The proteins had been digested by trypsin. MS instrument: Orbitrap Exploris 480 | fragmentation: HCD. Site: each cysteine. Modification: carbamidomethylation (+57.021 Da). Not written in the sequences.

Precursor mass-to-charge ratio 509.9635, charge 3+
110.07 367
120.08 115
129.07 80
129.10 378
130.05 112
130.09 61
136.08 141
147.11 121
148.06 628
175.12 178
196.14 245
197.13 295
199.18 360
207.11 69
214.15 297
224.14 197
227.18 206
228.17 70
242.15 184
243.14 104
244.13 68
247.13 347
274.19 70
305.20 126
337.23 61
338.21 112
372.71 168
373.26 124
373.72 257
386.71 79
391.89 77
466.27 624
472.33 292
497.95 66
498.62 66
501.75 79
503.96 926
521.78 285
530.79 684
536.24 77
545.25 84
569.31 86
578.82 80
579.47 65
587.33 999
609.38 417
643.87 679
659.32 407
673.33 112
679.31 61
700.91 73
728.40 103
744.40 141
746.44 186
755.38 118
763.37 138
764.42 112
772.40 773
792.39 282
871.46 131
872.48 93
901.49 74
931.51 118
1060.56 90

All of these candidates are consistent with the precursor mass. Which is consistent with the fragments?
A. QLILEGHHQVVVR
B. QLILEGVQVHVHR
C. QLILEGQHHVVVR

Candidate C, QLILEGQHHVVVR. Count of matched b and y ions: 11 for A, 8 for B and 15 for C.

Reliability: 0.99
Fragment annotation: [(175.12, "y1"), (274.19, "y2"), (373.26, "y3"), (472.33, "y4"), (609.38, "y5"), (305.20, "y5++"), (746.44, "y6"), (373.72, "y6++"), (931.51, "y8"), (466.27, "y8++"), (1060.56, "y9"), (530.79, "y9++"), (587.33, "y10++"), (391.89, "y10+++"), (643.87, "y11++"), (242.15, "b2"), (521.78, "y9-H2O++"), (578.82, "y10-NH3++"), (224.14, "b2-H2O"), (337.23, "b3-H2O"), (338.21, "b3-NH3"), (764.42, "b7-H2O"), (901.49, "b8-H2O"), (569.31, "b10-H2O++"), (214.15, "a2"), (503.96, "precursor-H2O+++"), (199.18, "int LI-CO"), (227.18, "int LI"), (243.14, "int LE"), (110.07, "imm. H")]